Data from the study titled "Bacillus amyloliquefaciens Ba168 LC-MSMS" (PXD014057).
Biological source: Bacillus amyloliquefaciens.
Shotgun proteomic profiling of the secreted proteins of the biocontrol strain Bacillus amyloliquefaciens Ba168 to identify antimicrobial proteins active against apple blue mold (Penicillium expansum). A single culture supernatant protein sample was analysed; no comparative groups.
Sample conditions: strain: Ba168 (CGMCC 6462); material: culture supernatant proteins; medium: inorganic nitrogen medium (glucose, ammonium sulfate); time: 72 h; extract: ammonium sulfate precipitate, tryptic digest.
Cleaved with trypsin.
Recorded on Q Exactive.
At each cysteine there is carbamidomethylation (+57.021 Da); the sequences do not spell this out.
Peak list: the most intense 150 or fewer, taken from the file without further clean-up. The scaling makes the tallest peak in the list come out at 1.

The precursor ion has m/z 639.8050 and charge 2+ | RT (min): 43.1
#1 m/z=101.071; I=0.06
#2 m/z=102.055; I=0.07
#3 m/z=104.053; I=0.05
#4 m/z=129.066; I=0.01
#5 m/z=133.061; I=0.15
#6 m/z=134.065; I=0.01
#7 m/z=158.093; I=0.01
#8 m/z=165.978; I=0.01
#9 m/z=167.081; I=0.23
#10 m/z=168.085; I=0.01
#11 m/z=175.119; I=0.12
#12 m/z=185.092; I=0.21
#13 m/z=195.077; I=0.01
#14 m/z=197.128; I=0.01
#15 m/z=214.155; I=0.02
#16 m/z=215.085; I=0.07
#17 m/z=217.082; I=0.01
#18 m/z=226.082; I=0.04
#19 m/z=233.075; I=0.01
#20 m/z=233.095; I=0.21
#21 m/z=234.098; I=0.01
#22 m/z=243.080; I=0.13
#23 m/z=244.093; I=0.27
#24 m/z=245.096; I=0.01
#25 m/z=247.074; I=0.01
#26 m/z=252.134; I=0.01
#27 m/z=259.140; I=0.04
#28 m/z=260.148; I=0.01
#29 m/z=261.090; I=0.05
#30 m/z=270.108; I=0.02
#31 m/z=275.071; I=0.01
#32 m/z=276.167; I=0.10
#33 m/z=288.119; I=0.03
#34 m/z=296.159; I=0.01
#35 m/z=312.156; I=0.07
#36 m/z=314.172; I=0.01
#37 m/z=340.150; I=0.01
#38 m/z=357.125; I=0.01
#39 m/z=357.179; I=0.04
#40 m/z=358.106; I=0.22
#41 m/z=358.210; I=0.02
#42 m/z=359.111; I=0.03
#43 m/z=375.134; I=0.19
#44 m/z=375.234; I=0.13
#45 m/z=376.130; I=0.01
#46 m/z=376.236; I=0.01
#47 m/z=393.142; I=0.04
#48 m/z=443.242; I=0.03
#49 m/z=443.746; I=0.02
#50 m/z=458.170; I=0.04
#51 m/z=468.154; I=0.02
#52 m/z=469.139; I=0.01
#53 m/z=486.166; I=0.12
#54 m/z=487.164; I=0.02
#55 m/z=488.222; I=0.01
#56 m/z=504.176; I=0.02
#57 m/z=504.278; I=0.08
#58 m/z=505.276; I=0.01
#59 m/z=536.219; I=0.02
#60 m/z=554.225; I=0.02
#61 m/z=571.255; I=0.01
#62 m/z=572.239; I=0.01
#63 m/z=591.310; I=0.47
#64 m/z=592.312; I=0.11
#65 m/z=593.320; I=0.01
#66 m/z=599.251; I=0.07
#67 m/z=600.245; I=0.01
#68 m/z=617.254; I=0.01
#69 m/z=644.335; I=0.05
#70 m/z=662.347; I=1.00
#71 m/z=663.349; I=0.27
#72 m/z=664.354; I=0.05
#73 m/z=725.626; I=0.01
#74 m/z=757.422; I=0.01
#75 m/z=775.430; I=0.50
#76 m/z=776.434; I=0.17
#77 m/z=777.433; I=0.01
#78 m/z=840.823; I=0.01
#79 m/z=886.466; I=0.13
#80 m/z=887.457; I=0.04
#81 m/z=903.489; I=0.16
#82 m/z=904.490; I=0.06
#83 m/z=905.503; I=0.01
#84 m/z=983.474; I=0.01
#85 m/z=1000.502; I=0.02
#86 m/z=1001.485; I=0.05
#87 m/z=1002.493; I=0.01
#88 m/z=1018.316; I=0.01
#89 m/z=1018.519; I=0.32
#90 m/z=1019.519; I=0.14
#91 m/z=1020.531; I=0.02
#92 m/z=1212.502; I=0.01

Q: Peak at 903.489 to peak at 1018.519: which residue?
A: Difference 115.030, in line with aspartate (D) (residue mass 115.027).

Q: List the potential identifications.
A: {"EMDQLASEVTR": "99%"}

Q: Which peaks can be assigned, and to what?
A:
* 101.07 = imm Q
* 102.06 = a1
* 104.05 = imm M
* 158.09 = y1-NH3
* 175.12 = y1
* 217.08 = internal SE
* 233.10 = a2
* 234.10 = a2 isotope
* 243.08 = b2-H2O
* 244.09 = internal DQ
* 245.10 = internal DQ isotope
* 247.07 = internal MD
* 259.14 = y2-NH3
* 261.09 = b2
* 270.11 = internal ASE-H2O
* 276.17 = y2
* 288.12 = internal ASE
* 296.16 = y5 2+
* 357.18 = internal DQL
* 358.11 = b3-H2O
* 358.21 = y3-NH3
* 359.11 = b3-H2O isotope
* 375.13 = internal MDQ
* 375.23 = y3
* 376.24 = y3 isotope
* 443.24 = y8-H2O 2+
* 443.75 = y8-H2O 2+ isotope
* 486.17 = b4-H2O
* 504.18 = b4
* 504.28 = y4
* 505.28 = y4 isotope
* 591.31 = y5
* 592.31 = y5 isotope
* 593.32 = y5 2nd isotope
* 599.25 = b5-H2O
* 617.25 = b5
* 644.34 = y6-H2O
* 662.35 = y6
* 663.35 = y6 isotope
* 664.35 = y6 2nd isotope
* 757.42 = y7-H2O
* 775.43 = y7
* 776.43 = y7 isotope
* 777.43 = y7 2nd isotope
* 886.47 = y8-NH3
* 903.49 = y8
* 904.49 = y8 isotope
* 1000.50 = y9-H2O
* 1001.49 = y9-NH3
* 1002.49 = y9-NH3 isotope
* 1018.52 = y9
* 1019.52 = y9 isotope
* 1020.53 = y9 2nd isotope

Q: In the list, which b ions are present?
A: b2, b4 and b5.